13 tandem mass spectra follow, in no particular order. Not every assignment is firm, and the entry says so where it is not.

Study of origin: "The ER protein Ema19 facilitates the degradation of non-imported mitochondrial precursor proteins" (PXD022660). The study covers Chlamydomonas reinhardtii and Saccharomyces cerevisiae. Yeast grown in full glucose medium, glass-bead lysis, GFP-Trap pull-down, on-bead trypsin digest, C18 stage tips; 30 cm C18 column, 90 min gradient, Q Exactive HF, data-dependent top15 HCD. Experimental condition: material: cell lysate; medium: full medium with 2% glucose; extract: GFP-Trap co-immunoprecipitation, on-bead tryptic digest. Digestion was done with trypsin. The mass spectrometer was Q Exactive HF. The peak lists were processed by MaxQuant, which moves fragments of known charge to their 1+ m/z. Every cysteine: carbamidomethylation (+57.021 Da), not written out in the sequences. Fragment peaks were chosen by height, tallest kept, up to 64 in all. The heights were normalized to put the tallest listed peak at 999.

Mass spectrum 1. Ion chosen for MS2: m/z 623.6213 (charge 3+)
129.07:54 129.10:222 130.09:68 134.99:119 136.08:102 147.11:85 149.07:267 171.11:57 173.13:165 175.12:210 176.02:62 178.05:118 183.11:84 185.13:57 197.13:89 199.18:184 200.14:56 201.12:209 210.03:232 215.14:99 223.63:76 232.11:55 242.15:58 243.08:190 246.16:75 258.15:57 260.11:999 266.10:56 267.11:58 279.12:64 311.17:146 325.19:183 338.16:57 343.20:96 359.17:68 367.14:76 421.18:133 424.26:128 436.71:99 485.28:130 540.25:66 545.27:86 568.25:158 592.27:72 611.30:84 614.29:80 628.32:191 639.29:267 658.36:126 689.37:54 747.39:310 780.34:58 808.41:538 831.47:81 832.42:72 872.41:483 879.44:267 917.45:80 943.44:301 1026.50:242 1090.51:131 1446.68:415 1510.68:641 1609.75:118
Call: MQVPGEHFAPM[+15.9949]GPNGQR
Estimated confidence: 99%
Interpreted peaks: 175.12 (y1), 232.11 (a2), 243.08 (b2-NH3), 260.11 (b2), 325.19 (int(QVP)), 359.17 (b3), 421.18 (int(PGEH)), 436.71 (y8 2+), 568.25 (int(PGEHF)), 614.29 (y11 2+), 628.32 (y6), 639.29 (int(PGEHFA)), 808.41 (y8-CH4SO), 872.41 (y8), 879.44 (y9-CH4SO), 943.44 (y9), 1090.51 (y10), 1446.68 (y14-CH4SO), 1510.68 (y14), 1609.75 (y15)

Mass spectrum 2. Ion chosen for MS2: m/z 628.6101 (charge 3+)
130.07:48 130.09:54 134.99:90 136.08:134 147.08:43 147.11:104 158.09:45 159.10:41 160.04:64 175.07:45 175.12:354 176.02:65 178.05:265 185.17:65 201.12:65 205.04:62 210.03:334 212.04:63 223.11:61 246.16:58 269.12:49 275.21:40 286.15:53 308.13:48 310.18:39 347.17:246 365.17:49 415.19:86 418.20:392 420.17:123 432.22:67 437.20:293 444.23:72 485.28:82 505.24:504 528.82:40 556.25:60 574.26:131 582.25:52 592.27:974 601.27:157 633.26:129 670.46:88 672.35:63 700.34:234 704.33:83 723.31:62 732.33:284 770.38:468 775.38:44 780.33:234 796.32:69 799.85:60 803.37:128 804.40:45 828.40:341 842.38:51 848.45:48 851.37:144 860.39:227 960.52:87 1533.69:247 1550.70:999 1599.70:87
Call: AEMEATVASAQSDM[+15.9949]EAAR
Estimated confidence: 90%
Interpreted peaks: 158.09 (y1-NH3), 159.10 (y3 2+), 175.12 (y1), 246.16 (y2), 633.26 (b6), 704.33 (a7), 732.33 (b7), 803.37 (b8), 842.38 (y16 2+)

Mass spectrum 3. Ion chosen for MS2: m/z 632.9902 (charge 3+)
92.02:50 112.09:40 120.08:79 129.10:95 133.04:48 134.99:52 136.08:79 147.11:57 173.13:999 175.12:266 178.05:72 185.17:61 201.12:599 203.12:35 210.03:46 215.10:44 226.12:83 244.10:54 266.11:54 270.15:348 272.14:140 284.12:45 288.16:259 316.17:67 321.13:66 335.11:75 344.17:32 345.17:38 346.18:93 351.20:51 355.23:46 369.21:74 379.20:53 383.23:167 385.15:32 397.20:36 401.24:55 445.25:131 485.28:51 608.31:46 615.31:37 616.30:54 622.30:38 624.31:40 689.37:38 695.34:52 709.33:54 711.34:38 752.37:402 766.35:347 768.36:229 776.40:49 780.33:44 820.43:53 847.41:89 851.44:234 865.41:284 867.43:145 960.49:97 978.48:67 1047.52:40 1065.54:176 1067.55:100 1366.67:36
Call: TLPHGSNIVIIACDSGSR
Estimated confidence: 60%
Interpreted peaks: 112.09 (immonium R-NH3), 133.04 (immonium C(cam)), 175.12 (y1), 345.17 (b7-H2O 2+), 820.43 (b8), 978.48 (y9)

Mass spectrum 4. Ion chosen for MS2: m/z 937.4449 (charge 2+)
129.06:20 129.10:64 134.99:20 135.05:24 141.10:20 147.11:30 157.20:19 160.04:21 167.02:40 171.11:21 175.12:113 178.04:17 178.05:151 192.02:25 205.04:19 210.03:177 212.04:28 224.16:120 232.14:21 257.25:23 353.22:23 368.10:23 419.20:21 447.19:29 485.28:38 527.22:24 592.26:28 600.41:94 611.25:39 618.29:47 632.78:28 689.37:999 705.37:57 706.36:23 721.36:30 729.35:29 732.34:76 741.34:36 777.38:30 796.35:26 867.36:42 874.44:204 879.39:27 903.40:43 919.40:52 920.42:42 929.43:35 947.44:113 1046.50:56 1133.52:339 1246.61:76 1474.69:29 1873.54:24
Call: TPSNNNISVNTNGGSNAGR
Estimated confidence: 99%
Interpreted peaks: 171.11 (a2), 175.12 (y1), 232.14 (y2), 527.22 (int(PSNNN)), 611.25 (b6-NH3), 618.29 (y7), 732.34 (y8), 741.34 (b7), 929.43 (y10-H2O), 947.44 (y10), 1046.50 (y11), 1133.52 (y12), 1246.61 (y13), 1474.69 (y15)

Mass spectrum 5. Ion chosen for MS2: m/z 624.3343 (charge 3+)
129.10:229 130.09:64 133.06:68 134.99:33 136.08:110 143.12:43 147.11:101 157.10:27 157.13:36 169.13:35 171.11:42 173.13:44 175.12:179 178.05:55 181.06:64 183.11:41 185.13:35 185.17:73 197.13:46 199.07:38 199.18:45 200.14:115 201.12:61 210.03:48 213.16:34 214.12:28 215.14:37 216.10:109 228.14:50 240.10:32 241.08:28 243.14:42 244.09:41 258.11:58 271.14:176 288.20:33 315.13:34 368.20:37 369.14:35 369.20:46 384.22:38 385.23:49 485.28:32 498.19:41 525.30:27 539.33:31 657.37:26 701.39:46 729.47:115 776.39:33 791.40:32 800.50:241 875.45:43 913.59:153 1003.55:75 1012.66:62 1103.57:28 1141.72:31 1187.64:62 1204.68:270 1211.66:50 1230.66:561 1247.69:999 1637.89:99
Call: SQQEEQEVIAAELLKR
Estimated confidence: 90%
Interpreted peaks: 175.12 (y1), 199.07 (b2-NH3), 200.14 (y3-NH3 2+), 216.10 (b2), 729.47 (y6), 800.50 (y7), 913.59 (y8), 1012.66 (y9), 1141.72 (y10), 1637.89 (y14-H2O)

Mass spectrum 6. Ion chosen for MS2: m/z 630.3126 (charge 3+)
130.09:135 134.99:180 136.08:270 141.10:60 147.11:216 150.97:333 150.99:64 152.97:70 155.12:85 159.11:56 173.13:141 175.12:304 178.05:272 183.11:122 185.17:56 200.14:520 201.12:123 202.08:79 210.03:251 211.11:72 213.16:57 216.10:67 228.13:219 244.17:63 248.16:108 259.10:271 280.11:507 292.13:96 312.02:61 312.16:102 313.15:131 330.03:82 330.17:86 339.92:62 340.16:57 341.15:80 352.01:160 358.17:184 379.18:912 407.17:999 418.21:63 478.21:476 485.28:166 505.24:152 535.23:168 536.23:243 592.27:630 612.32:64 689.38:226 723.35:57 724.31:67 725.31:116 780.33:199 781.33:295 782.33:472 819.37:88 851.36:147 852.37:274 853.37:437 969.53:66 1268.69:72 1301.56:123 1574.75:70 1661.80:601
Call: NLSELRDEINNDDITK
Estimated confidence: 90%
Interpreted peaks: 130.09 (y1-NH3), 147.11 (y1), 200.14 (a2), 211.11 (b2-NH3), 228.13 (b2), 248.16 (y2), 723.35 (y12 2+), 819.37 (y7), 1574.75 (y13), 1661.80 (y14)

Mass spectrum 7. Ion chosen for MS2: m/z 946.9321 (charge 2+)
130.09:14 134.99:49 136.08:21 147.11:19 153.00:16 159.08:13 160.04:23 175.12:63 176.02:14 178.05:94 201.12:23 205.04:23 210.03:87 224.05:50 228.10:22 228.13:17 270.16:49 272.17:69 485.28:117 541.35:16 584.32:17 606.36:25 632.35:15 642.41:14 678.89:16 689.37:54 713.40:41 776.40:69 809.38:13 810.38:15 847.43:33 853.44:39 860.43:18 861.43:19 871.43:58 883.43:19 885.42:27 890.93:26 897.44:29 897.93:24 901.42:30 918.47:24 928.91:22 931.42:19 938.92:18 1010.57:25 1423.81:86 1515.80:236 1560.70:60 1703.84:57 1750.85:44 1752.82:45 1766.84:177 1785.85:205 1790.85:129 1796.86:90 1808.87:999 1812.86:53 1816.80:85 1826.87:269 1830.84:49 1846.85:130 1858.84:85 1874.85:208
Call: no reliable match

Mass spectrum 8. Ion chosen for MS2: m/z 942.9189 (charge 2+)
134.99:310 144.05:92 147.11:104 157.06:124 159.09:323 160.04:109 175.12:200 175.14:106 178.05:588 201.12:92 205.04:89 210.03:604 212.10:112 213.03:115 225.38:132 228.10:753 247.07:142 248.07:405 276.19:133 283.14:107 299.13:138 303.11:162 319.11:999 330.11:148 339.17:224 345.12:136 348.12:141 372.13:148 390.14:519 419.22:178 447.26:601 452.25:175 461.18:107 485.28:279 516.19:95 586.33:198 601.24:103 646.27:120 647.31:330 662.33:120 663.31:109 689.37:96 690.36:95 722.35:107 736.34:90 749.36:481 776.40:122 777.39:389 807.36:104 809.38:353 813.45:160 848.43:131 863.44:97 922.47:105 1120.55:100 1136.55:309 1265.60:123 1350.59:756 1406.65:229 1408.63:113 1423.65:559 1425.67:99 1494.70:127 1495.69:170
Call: none found

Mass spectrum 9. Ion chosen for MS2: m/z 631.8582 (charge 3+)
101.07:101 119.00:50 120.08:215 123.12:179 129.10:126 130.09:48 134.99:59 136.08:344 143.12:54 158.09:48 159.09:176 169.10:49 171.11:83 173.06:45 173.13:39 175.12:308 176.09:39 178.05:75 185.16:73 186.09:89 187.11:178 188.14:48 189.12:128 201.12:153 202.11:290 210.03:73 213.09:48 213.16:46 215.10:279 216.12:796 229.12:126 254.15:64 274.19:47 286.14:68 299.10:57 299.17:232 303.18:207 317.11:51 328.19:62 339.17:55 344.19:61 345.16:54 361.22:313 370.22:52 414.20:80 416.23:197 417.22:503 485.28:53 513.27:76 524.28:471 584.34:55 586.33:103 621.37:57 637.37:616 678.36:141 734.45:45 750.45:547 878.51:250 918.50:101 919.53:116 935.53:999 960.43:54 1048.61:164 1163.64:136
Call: not identified

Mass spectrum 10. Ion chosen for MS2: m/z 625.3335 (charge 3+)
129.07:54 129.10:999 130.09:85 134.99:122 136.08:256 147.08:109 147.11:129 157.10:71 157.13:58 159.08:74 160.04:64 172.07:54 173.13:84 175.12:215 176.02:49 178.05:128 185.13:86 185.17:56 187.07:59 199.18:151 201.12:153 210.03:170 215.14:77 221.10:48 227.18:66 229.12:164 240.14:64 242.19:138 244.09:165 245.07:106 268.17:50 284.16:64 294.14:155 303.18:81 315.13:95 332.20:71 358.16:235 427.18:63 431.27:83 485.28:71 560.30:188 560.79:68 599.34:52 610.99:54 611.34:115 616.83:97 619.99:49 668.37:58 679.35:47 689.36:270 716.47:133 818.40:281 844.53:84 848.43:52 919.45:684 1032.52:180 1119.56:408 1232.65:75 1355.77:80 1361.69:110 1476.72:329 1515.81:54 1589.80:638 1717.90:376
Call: no reliable match

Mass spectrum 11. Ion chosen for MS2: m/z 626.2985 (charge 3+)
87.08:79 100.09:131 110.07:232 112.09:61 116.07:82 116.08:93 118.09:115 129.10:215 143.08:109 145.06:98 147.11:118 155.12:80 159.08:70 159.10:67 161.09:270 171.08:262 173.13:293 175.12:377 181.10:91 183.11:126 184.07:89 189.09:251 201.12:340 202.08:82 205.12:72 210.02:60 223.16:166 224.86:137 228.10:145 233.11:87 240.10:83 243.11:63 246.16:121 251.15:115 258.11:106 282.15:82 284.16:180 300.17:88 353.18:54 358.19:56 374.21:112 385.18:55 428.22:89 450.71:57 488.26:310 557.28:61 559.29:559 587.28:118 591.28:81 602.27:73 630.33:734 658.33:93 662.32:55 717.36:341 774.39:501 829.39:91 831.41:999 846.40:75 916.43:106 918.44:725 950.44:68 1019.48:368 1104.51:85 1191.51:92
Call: no peptide assigned

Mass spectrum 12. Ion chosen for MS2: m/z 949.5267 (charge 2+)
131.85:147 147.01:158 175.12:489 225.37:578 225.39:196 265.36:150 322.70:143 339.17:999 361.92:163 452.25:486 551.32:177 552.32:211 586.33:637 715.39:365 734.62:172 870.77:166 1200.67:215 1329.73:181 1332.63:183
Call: no reliable match

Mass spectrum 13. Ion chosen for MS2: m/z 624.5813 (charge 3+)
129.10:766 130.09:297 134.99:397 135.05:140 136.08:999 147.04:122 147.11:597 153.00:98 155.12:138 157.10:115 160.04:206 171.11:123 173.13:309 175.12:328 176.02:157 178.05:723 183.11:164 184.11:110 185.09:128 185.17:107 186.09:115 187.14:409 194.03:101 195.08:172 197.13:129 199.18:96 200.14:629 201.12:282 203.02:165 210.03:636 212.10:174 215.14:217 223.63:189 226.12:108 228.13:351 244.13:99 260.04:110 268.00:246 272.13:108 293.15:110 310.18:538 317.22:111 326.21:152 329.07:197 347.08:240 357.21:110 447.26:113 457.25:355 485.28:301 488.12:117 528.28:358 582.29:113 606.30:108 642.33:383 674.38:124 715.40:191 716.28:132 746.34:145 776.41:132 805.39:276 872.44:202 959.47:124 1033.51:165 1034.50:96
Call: no peptide assigned